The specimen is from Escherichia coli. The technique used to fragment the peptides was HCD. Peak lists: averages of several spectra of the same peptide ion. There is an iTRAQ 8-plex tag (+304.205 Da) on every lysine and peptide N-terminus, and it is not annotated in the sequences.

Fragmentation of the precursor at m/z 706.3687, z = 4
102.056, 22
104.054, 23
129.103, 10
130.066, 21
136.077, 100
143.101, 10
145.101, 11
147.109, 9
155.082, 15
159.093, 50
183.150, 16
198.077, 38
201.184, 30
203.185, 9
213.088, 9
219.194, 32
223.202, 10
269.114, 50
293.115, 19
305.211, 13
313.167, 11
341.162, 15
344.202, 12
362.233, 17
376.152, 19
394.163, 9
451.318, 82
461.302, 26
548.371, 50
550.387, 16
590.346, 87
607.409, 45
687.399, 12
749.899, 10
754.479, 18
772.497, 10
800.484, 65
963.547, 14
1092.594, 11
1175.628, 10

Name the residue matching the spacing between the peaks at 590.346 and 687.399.
That is a gap of 97.053, so it matches proline (P) (residue mass 97.053).

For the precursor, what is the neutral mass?
2821.446 Da, obtained as 4 × (m/z − 1.00728).

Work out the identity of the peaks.
y1 +K = 451.318; y2 +V = 550.387; y3 +G = 607.409; y4 +F = 754.479; y11++ = 749.899; b1 +G = 362.233; b2 +V = 461.302; b3 +E = 590.346; b4 +P = 687.399; b5 +I = 800.484; b6 +Y = 963.547; b7 +E = 1092.594; b8-H2O = 1175.628; a5 = 772.497; int PG = 155.082; int YE = 293.115; int PGW = 341.162; int YET-H2O = 376.152; int YET = 394.163; E immonium = 102.056; M immonium = 104.054; Y immonium = 136.077; W immonium = 159.093; cleaved tag = 305.211

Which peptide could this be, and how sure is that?
GVEPIYETMPGWSESTFGVK [very high, 99%]

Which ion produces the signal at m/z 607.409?
m/z: 607.409 | Ion: y3 | Description: the last 3 residues (GVK), charge 1+

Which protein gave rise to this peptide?
Adenylosuccinate synthetase (purA, P0A7D4), residues 368 to 387.

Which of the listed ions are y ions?
y1, y2, y3, y4 and y11.

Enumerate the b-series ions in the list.
b1, b2, b3, b4, b5, b6 and b7.